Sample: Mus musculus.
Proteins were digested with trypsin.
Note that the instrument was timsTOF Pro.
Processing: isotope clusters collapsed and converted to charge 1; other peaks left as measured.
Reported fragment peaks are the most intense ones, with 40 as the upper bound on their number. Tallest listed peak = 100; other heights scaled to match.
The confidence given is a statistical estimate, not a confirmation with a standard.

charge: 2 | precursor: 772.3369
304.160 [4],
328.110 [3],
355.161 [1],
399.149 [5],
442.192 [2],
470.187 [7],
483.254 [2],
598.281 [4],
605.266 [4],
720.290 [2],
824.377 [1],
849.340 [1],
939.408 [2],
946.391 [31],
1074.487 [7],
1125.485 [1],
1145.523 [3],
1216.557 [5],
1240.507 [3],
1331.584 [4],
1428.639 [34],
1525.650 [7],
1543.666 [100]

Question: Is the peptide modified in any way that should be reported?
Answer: The answer is no.

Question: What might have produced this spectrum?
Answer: DPDAAKPEDWDER
Conf.: almost certain
Other candidates: none found

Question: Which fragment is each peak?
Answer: 304.160 -> y2 | 328.110 -> b3 | 355.161 -> int(PDAA) | 399.149 -> b4 | 442.192 -> a5 | 470.187 -> b5 | 483.254 -> int(PDAAK) | 598.281 -> b6 | 605.266 -> y4 | 720.290 -> y5 | 824.377 -> b8 | 849.340 -> y6 | 939.408 -> b9 | 946.391 -> y7 | 1074.487 -> y8 | 1125.485 -> b10 | 1145.523 -> y9 | 1216.557 -> y10 | 1240.507 -> b11 | 1331.584 -> y11 | 1428.639 -> y12 | 1543.666 -> prec

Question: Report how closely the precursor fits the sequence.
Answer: The error is +0.4 ppm, given a calculated m/z of 772.3366.